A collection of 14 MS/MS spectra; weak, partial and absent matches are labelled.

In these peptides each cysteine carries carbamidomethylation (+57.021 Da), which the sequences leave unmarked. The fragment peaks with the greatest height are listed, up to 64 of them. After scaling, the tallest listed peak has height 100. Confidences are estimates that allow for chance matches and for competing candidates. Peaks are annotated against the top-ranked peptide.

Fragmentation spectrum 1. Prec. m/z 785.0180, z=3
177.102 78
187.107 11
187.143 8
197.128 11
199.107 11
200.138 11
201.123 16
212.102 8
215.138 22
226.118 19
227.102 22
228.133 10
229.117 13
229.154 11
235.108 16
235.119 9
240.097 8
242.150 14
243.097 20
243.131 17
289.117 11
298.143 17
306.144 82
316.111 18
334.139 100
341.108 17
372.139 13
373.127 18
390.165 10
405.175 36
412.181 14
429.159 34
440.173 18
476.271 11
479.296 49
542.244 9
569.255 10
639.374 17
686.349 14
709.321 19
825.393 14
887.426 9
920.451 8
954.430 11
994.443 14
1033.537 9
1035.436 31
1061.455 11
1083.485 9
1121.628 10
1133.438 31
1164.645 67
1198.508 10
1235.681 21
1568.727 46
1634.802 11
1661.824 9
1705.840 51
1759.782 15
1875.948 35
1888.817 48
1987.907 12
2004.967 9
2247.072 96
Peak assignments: 235.108: a2, 825.393: y7, 476.271: y4, 229.154: y2-17, 954.430: y8, 1198.508: y10, 542.244: y9^2, 1083.485: y9
Candidate sequences:
- DFPEYTFAIADEEDYATEVK	0.90
Theoretical neutral mass: 2352.0322 Da | Precursor mass error: +0.0 ppm | Matched intensity: 6% | Species: Mus musculus

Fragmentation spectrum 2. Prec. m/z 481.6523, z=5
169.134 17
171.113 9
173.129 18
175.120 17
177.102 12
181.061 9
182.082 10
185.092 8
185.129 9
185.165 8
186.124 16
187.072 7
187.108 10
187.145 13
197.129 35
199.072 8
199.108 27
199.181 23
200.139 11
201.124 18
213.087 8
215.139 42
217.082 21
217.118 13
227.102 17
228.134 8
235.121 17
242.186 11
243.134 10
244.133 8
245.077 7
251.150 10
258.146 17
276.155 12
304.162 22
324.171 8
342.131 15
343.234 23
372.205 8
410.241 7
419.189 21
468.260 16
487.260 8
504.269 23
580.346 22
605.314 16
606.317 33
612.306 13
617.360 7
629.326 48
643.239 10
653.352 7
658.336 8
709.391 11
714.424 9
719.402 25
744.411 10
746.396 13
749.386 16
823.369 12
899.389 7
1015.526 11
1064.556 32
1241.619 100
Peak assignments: 1241.619: y10, 1064.556: b9, 343.234: y3, 468.260: b8^2, 342.131: int(PED), 612.306: y10-18^2, 242.186: b2, 1015.526: y8, 643.239: int(PEDWD)
Candidate sequences:
- IKPHLMSQEVPEDWDKQPVK	0.90
Theoretical neutral mass: 2403.2257 Da | Precursor mass error: -0.2 ppm | Matched intensity: 22% | Species: Mus musculus

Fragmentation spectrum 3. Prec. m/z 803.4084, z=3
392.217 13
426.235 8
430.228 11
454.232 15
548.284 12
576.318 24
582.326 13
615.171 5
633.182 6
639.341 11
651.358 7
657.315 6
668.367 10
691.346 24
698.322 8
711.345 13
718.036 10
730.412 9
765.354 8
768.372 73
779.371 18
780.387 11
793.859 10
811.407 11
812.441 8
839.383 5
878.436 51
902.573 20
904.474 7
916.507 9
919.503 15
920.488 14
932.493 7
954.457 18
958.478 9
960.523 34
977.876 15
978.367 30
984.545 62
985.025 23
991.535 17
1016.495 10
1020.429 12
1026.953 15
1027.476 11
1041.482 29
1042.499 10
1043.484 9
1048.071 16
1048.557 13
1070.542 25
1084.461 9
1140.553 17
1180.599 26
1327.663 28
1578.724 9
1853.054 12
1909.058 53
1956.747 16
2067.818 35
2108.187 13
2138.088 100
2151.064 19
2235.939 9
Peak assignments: 2138.088: y20, 960.523: y10, 1327.663: y13, 1180.599: y12, 691.346: y7, 576.318: y6, 1016.495: b20^2
Candidate sequences:
- NGVGLEFNHLFGYGVLDAGAMVK	0.90
Theoretical neutral mass: 2407.1995 Da | Precursor mass error: +1.6 ppm | Matched intensity: 21% | Species: Mus musculus

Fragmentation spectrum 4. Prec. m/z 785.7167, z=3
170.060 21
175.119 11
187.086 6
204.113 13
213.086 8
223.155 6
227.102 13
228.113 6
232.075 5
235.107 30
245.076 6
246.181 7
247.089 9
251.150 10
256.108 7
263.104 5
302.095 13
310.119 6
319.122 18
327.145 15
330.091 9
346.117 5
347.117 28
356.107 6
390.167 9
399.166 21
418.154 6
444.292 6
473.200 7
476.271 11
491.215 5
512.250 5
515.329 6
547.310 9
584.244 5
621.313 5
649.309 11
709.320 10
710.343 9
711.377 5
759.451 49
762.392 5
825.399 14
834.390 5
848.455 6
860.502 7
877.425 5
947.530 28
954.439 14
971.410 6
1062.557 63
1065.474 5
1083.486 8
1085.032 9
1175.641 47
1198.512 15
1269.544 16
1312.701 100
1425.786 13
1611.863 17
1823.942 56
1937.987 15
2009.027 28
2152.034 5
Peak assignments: 1312.701: y12, 1062.557: y10, 1823.942: y16, 759.451: y7, 1175.641: y11, 947.530: y9, 347.117: b2, 2009.027: y18, 399.166: int(PDW), 319.122: a2, 1611.863: y14, 1937.987: y17, 1425.786: y13, 649.309: int(PDWIH), 175.119: y1, 251.150: int(IH), 1085.032: y19^2, 213.086: int(PD), 860.502: y8, 223.155: int(IH-28), 418.154: b3, 515.329: y5, 444.292: y4, 512.250: int(PDWI), 762.392: int(PDWIHI), 346.117: int(CAN), 2152.034: y19-17, 232.075: int(CA)
Candidate sequences:
- WCANPDWIHIDSTPFAGLVR	0.99
Theoretical neutral mass: 2354.1266 Da | Precursor mass error: +0.7 ppm | Matched intensity: 63% | Species: Mus musculus

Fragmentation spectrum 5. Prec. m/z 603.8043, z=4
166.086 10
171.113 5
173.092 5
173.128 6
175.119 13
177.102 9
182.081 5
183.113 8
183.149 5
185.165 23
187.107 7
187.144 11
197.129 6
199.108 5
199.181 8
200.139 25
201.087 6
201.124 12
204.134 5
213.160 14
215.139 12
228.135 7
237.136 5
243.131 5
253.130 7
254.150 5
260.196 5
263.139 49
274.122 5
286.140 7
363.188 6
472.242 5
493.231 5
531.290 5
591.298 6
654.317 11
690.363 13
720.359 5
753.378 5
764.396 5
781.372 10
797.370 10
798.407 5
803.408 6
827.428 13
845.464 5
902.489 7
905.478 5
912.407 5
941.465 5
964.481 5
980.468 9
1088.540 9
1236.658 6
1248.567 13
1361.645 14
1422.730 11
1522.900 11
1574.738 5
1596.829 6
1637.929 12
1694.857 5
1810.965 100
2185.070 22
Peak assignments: 200.139: a2, 2185.070: y18, 1361.645: y11, 1248.567: y10, 827.428: y7, 690.363: y6, 654.317: b11-17^2, 781.372: y13^2, 1088.540: y9, 228.135: b2, 591.298: y5, 363.188: y3, 905.478: b8-17, 941.465: y8, 173.092: y3-18^2
Candidate sequences:
- NLERPLQAELCFNHVVESEK	0.99
Theoretical neutral mass: 2411.1903 Da | Precursor mass error: -0.9 ppm | Matched intensity: 25% | Species: Mus musculus

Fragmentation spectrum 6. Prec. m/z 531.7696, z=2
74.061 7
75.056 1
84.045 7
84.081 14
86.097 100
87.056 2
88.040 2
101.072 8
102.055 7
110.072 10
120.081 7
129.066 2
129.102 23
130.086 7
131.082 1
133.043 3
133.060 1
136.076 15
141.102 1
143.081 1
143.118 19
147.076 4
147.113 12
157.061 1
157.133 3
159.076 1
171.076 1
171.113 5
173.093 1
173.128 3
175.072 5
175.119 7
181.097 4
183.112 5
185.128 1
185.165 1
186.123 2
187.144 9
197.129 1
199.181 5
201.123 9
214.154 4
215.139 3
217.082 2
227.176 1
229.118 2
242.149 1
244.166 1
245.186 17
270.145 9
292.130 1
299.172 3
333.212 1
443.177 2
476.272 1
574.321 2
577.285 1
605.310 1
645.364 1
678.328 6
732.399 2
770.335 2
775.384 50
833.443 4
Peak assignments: 86.097: imm L/I, 775.384: y7, 129.102: y1-18, 84.081: imm K-17, 147.113: y1, 201.123: int(SL), 270.145: b3-18, 84.045: imm E-18, 74.061: imm T, 102.055: imm E, 130.086: y1-17, 678.328: y6, 175.072: b2, 183.112: int(SL-18), 147.076: a2, 173.128: int(SL-28), 88.040: imm D, 443.177: int(PTDE), 217.082: int(TD), 157.061: b2-18, 577.285: y5, 333.212: y3
Candidate sequences:
- SSLPTDESVK	0.99
Theoretical neutral mass: 1061.5241 Da | Precursor mass error: +0.5 ppm | Matched intensity: 63% | Species: Mus musculus

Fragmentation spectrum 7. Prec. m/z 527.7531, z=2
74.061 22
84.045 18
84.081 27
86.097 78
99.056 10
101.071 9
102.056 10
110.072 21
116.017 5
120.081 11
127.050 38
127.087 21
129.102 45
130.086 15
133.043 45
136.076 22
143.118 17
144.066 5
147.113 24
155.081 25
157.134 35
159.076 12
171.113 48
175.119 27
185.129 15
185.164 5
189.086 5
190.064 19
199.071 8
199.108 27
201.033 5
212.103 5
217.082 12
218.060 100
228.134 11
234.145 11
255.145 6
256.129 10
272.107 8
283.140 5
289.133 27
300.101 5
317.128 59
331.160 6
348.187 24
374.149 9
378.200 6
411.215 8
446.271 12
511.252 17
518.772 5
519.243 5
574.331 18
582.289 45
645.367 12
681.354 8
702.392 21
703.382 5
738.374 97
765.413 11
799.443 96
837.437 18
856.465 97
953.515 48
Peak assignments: 218.060: b2, 738.374: y7, 317.128: b3, 129.102: y1-18, 582.289: y5, 133.043: a1, 84.081: imm K-17, 289.133: a3, 147.113: y1, 348.187: y3, 136.076: imm Y, 190.064: a2, 837.437: y8, 511.252: y4, 130.086: y1-17, 234.145: y2, 228.134: int(GVA), 374.149: b4, 681.354: y6, 331.160: y3-17, 519.243: precursor-17^2
Candidate sequences:
- CGVGVAYNSK	0.99
Theoretical neutral mass: 1053.4913 Da | Precursor mass error: +0.3 ppm | Matched intensity: 42%

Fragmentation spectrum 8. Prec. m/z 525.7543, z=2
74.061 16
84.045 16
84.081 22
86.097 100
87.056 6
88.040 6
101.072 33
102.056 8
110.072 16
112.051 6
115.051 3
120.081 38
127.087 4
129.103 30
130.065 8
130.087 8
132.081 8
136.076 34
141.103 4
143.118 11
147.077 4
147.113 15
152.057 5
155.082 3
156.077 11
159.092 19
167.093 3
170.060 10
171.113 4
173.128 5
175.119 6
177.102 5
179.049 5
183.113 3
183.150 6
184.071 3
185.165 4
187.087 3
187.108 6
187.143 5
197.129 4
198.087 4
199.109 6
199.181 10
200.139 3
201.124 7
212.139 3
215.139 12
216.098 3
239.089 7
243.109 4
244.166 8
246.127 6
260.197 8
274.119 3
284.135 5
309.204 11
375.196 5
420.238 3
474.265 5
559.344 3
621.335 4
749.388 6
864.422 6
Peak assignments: 120.081: imm F, 101.072: imm Q, 159.092: imm W, 84.045: imm E-18, 102.056: imm E, 864.422: y7, 88.040: imm D, 175.119: y1, 749.388: y6, 375.196: y3, 474.265: y4, 621.335: y5, 274.119: a2
Candidate sequences:
- WDQFVAER	0.90
Theoretical neutral mass: 1049.4930 Da | Precursor mass error: +1.0 ppm | Matched intensity: 24% | Species: Mus musculus

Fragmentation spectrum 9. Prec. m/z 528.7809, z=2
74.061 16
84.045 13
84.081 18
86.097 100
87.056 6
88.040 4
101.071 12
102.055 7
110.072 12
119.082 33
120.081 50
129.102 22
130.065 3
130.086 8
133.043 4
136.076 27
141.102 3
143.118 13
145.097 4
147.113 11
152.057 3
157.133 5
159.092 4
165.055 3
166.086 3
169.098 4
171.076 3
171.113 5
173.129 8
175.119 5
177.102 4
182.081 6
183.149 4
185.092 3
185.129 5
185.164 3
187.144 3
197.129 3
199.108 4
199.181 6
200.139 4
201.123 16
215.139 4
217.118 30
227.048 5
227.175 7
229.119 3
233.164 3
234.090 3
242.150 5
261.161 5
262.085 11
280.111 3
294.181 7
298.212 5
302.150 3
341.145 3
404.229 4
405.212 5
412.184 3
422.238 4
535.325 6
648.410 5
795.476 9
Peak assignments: 86.097: imm L/I, 120.081: imm F, 129.102: y1-18, 84.081: imm K-17, 74.061: a1, 84.045: imm Q-17, 101.071: imm Q, 262.085: b2, 147.113: y1, 795.476: y6, 130.086: y1-17, 294.181: y2, 535.325: y4, 648.410: y5, 405.212: y3-17, 422.238: y3, 133.043: imm C(cam), 404.229: y3-18, 234.090: a2
Candidate sequences:
- TCFLIQFK	0.99
Theoretical neutral mass: 1055.5474 Da | Precursor mass error: -0.1 ppm | Matched intensity: 51% | Species: Mus musculus

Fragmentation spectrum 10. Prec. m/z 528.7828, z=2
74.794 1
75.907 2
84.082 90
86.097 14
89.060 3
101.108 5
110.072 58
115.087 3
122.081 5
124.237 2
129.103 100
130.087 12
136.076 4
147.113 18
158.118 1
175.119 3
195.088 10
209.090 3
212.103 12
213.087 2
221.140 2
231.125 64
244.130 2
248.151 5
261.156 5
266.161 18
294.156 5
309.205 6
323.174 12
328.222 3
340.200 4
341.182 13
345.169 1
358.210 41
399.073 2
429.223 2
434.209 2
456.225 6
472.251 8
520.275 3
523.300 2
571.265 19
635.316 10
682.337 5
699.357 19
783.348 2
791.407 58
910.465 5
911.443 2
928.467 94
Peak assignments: 129.103: y1-18, 928.467: y8, 84.082: imm K-17, 791.407: y7, 110.072: imm H, 358.210: y3, 699.357: b6, 147.113: y1, 266.161: b2, 341.182: y3-17, 130.087: y1-17, 212.103: int(NP), 195.088: int(HG), 635.316: y5, 472.251: y4, 456.225: y8-17^2, 261.156: y2, 910.465: b8, 294.156: int(HGV), 248.151: b2-18, 101.108: a1, 682.337: b6-17, 136.076: imm Y, 340.200: y3-18, 520.275: precursor-17^2, 911.443: y8-17, 244.130: y2-17
Candidate sequences:
- KHGVYNPNK	0.99
Theoretical neutral mass: 1055.5512 Da | Precursor mass error: -0.2 ppm | Matched intensity: 80% | Species: Mus musculus

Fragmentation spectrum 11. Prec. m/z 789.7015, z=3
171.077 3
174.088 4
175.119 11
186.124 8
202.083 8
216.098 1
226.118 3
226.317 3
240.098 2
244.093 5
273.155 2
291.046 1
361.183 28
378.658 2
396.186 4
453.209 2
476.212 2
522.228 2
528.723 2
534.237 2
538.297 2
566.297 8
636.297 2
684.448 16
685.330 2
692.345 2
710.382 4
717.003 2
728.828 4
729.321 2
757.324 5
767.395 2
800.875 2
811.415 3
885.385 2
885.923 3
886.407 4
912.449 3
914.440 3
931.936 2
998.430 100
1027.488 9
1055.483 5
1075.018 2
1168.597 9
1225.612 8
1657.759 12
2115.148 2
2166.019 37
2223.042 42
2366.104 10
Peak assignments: 2166.019: y17, 175.119: y1, 1168.597: y9, 202.083: b2, 174.088: a2
Candidate sequences:
- NSFLNYNVSCILTM[Oxidation]PQYMR	0.45
- NSFLNYNVSCILTMPQYM[Oxidation]R	0.10

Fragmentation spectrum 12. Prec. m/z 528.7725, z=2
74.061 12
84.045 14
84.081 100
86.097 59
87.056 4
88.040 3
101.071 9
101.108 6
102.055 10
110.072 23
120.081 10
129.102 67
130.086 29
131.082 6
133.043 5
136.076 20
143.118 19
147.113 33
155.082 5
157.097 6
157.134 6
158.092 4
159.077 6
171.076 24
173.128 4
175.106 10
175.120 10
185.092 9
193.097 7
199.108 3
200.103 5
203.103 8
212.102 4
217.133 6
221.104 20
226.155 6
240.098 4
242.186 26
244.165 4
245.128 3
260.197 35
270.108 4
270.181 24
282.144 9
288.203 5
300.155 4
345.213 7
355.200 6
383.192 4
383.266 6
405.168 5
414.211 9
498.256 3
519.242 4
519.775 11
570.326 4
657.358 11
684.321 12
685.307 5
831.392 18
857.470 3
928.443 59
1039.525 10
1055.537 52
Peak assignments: 84.081: imm K-17, 928.443: y7, 110.072: imm H, 831.392: y6, 84.045: imm E-18, 684.321: y5, 175.120: y1, 102.055: imm E, 120.081: imm F, 226.155: b2, 101.108: a1, 158.092: y1-17, 498.256: y3
Candidate sequences:
- KPFGEHWR	0.99
Theoretical neutral mass: 1055.5301 Da | Precursor mass error: +0.3 ppm | Matched intensity: 30% | Species: Mus musculus

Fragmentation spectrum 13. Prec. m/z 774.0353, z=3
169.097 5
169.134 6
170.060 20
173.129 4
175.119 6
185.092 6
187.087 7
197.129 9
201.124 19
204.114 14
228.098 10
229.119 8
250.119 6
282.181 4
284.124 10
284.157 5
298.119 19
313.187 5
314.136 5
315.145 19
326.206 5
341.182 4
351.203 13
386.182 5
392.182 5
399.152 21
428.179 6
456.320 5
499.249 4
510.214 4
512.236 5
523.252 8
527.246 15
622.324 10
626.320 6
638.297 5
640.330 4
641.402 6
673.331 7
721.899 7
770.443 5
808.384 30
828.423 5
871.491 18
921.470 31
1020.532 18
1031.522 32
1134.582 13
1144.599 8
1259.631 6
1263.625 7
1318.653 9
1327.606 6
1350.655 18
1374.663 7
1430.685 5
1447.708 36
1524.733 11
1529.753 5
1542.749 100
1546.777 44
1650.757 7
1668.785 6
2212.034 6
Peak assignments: 1542.749: b13, 1350.655: y11, 1134.582: y9, 1524.733: b13-18, 1263.625: y10
Candidate sequences:
- LQQLDEENSELRSCTPCLK	0.60
- MTPMFPPFSFVNNRNNHNR	0.05

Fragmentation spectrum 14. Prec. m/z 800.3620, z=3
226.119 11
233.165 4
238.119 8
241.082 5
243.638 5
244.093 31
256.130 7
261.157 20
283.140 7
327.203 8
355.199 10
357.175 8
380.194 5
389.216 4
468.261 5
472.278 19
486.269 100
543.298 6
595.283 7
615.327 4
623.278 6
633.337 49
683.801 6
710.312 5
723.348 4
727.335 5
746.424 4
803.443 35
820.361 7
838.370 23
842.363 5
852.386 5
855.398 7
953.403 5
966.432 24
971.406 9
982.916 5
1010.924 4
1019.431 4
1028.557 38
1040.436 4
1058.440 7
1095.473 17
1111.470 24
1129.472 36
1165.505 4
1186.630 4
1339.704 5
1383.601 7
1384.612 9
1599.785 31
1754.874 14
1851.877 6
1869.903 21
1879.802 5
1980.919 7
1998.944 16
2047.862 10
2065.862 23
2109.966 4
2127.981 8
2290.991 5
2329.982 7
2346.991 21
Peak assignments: none made
Candidate sequences: unassigned

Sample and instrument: Species sampled: Mus musculus. The protease used was trypsin. Acquisition was done on timsTOF. Where isotope peaks gave a fragment's charge, it was converted to its singly charged m/z.